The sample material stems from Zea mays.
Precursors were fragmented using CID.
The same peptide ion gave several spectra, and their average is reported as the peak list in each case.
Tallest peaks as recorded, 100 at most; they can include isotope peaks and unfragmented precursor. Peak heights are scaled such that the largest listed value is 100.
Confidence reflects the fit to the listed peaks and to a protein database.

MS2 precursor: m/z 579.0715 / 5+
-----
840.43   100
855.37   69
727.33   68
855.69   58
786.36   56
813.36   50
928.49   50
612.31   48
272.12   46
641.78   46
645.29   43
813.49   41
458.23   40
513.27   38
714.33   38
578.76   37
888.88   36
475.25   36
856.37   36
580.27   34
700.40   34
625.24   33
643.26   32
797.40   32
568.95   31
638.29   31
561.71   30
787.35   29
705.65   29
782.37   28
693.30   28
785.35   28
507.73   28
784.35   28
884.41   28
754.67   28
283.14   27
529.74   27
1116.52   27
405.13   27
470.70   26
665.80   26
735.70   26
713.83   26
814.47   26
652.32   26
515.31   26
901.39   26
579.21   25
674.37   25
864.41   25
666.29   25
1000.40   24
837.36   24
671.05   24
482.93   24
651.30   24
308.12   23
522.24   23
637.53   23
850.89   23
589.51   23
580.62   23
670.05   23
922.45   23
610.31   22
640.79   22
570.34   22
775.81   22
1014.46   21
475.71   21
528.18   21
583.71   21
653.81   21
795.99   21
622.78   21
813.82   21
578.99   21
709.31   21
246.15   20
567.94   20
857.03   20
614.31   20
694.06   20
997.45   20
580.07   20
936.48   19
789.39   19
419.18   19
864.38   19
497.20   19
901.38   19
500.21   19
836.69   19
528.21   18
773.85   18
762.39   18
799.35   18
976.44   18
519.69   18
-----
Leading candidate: TLLGDNYYNHHHFYFELDHAQTR - 99%
Modifications: none | Chemical formula: C132H179N37O38 | Calculated mass: 2890.3212 Da | Share of listed intensity explained: 25% | Backbone bonds with an ion: 12 of 22 | Order taken from the database: T1-L3, G4-N6, N9-H10, F13-Y14, F15-E16, A20-R23
Labelled peaks: 475.25 -> y4, 612.31 -> y5, 727.33 -> y6, 840.43 -> y7, 1116.52 -> y9, 713.83 -> y11++, 782.37 -> y12++, 850.89 -> y13++, 976.44 -> y15++, 651.30 -> y15+++, 705.65 -> y16+++, 855.37 -> y20+++, 614.31 -> b6, 458.23 -> y4-NH3, 709.31 -> y6-H2O, 773.85 -> y12-NH3++, 922.45 -> b8-H2O, 714.33 -> y11++ isotope, 855.69 -> y20+++ isotope